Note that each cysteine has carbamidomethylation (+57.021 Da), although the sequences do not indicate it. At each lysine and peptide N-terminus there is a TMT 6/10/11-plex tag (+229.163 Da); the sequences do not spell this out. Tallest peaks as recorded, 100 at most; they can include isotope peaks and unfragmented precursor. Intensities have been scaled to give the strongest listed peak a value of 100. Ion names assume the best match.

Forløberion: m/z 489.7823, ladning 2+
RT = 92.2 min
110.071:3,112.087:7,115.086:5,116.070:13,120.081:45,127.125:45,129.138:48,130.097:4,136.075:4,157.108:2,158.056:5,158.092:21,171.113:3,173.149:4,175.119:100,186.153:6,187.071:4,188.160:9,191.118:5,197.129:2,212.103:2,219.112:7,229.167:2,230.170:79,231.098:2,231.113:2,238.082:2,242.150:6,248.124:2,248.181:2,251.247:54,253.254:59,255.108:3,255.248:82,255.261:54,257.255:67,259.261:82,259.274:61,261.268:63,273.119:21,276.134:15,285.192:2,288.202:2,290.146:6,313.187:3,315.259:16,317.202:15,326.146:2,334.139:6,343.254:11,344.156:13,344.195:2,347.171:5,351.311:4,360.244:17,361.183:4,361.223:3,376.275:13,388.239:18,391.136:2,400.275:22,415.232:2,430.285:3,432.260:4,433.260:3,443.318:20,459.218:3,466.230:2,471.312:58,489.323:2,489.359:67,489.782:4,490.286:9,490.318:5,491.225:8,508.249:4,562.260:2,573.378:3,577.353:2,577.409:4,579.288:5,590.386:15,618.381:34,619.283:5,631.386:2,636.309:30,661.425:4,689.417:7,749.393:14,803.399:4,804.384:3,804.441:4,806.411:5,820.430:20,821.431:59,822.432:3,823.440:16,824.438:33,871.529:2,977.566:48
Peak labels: y1+ = 175.119, y2+ = 290.146, y3+ = 361.183, y4+ = 508.249, y5+ = 579.288, y6+ = 636.309, b1+ = 343.254, b2+ = 400.275, b3+ = 471.312, b4+ = 618.381, b5+ = 689.417, b6+ = 804.441, y1-H2O+ = 157.108, y1-NH3+ = 158.092, y2-NH3+ = 273.119, y3-NH3+ = 344.156, y5-NH3+ = 562.260, y6-NH3+ = 619.283, a1+ = 315.259, a3+ = 443.318, a4+ = 590.386, a5+ = 661.425, prec++ = 489.782, int(GAF) = 276.134, int(FAD) = 334.139, int(GAFA) = 347.171, Imm-R-NH3 = 112.087, Imm-F = 120.081, cleaved tag = 230.170, tag reporter = 127.125, tag reporter = 129.138
Call: LGAFADR
Conf.: 99%
Calculated mass: 977.5497 Da; Error: +0.3 ppm; Intensity explained: 39%; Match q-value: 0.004; From protein: Vitellogenin (MGAL_10B083961, A0A8B6F3S5); Organism: Mytilus galloprovincialis; Neutral mass: 977.550 Da

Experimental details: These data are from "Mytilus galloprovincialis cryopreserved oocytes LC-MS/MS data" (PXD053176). Taxon: Mytilus galloprovincialis. Digestion protease: trypsin. Data acquired on LTQ Orbitrap Elite.